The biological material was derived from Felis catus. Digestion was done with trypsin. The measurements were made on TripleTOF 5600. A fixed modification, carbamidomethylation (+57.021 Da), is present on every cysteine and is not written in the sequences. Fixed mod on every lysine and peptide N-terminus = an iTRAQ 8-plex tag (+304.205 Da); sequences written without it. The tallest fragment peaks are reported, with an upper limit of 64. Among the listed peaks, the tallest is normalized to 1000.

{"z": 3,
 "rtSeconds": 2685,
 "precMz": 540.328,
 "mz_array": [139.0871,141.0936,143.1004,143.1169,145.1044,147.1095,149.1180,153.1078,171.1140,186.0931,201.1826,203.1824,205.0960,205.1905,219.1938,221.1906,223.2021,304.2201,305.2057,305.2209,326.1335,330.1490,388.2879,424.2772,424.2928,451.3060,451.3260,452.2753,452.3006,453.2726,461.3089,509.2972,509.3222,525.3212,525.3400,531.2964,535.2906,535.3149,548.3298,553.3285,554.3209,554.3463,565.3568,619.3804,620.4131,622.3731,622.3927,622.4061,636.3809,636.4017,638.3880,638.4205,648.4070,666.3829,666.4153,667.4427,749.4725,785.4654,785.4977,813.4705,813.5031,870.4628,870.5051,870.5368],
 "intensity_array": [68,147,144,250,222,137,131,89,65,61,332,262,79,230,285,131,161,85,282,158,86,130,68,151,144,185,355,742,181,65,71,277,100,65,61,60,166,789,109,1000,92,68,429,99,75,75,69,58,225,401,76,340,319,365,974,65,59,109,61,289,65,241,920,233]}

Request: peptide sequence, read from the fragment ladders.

Precursor m/z 540.328 at 3+ works out to 1617.962 Da neutral mass.

The y-ion series, read from the C-terminus, with a start of 19.018 (water plus a proton):
y1 451.3260: +432.3082 = K(+304.21)
y2 565.3568: +114.0308 = N
y3 636.4017: +71.0449 = A
y4 749.4725: +113.0708 = L/I
From the end of the y ladder to the whole peptide (MH+): 869.50 = an unresolved gap

b series | from N-terminus | start H+ (1.007):
b1 452.2753: +451.2680 = F with the terminal +304.21
b2 553.3285: +101.0532 = T
b3 666.4153: +113.0868 = L/I
b4 813.4705: +147.0552 = F
b5 870.5051: +57.0346 = G

It matches FTLFGIANK, which is 1617.970 Da by calculation. Caveat: nothing in these steps tells L from I.

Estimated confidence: 0.99
Identified fragments: 143.1169 internal GI-CO | 171.1140 internal GI | 205.0960 internal FG | 424.2928 a1 | 451.3260 y1 | 452.2753 b1 | 525.3212 y7-NH3^2+ | 525.3400 a2 | 535.3149 b2-H2O | 548.3298 y2-NH3 | 553.3285 b2 | 565.3568 y2 | 619.3804 y3-NH3 | 636.4017 y3 | 638.4205 a3 | 648.4070 b3-H2O | 666.4153 b3 | 749.4725 y4 | 813.4705 b4 | 870.5051 b5